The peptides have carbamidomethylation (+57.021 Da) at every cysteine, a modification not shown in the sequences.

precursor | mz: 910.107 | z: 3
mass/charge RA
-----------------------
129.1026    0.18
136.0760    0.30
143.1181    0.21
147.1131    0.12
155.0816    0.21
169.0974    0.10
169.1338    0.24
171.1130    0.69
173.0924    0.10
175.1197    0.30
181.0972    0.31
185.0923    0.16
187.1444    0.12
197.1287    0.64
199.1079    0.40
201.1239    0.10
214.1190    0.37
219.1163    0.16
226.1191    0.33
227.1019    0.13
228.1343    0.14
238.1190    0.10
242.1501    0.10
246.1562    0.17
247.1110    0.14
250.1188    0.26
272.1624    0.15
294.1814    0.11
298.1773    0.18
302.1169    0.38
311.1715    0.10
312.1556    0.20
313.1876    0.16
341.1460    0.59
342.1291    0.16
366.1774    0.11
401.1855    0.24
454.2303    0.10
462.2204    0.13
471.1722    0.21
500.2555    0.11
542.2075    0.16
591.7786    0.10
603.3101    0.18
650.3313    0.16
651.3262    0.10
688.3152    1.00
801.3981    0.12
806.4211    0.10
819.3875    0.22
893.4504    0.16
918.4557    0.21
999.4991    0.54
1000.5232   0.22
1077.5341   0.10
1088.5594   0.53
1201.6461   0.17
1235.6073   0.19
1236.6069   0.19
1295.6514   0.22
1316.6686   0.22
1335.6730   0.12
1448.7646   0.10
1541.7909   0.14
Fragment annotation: [(129.1026, "y1-H2O"), (143.1181, "a2"), (147.1131, "y1"), (171.1130, "b2"), (201.1239, "y2-NH3"), (272.1624, "b3"), (298.1773, "int TPV"), (312.1556, "int PVD"), (342.1291, "int PED"), (401.1855, "int VDW"), (462.2204, "y4"), (471.1722, "int PEDE"), (500.2555, "y9++"), (542.2075, "int PEDEA"), (688.3152, "y6"), (801.3981, "y7"), (999.4991, "y9")]
Likeliest peptide: VATPVDWKDGDSVM[+15.9949]VLPTIPEDEAK (fairly high)
Mods: oxidation on M14; Molecular formula: C120H190N28O42S; Share of listed intensity explained: 32%; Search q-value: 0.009; Measured neutral mass: 2727.299 Da; Order not shown by the fragments: V1-A2, P4-L16, P17-T18, P20-E21, D22-A24

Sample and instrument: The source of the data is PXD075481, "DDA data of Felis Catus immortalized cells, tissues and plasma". organism=Felis catus. Tissue homogenized in 8 M urea, reduced (TCEP), alkylated (iodoacetamide), trypsin digested, C18 cleaned; nanoLC DDA on Q Exactive HF, mostly 4 h gradients, three replicate runs per tissue. Recorded for this sample: material: brain tissue; health: healthy. Proteolysis was carried out with trypsin. The peptide ions were fragmented by HCD; the mass spectrometer was Q Exactive HF.